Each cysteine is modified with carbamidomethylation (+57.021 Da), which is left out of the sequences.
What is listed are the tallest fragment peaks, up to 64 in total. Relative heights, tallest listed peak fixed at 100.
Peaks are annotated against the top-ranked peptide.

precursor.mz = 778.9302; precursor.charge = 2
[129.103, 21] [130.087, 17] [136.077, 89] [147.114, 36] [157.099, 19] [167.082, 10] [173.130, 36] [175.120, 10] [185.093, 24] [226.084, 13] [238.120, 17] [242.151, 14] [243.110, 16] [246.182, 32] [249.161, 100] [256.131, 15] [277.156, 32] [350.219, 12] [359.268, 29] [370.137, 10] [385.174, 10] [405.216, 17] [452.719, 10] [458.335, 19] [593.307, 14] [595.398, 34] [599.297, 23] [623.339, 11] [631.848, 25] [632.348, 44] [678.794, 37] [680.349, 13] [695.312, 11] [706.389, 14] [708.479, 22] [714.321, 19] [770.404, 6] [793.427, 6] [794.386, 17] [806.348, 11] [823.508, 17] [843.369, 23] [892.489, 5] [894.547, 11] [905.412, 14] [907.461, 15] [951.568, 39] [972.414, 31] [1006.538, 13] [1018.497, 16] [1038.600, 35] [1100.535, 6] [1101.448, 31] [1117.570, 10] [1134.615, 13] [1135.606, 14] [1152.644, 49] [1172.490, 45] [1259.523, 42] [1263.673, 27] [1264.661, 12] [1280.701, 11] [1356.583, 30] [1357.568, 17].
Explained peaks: a2 249.161, imm(Y) 136.077, y11 1152.644, y12-NH3^2+ 632.348, y9 951.568, y1 147.114, y10 1038.600, y5 595.398, y2 246.182, b2 277.156, y3 359.268, y12-NH3 1263.673, y12-H2O^2+ 631.848, y6 708.479, y1-H2O 129.103, y4 458.335, y7 823.508, y1-NH3 130.087, b3 405.216, internal QN 243.110, y11-NH3 1135.606, internal LQ 242.151, internal IHV 350.219, y8 894.547, y12 1280.701
What it could be:
1) YLQNSGADIHVIVK (0.99)
PTMs: none; Precursor error: +6.4 ppm; Intensity explained: 53%; Measured neutral mass: 1555.846 Da

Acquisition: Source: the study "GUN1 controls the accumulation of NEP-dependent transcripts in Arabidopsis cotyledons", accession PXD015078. The biological source of the sample is Arabidopsis thaliana. Sample conditions: strain: Col-0; genotype: wild type; material: seedlings (cotyledons); treatment: lincomycin; time: 6 days after sowing; extract: soluble protein fraction. Proteolysis was carried out with trypsin. Measurements were performed with Q Exactive as the instrument.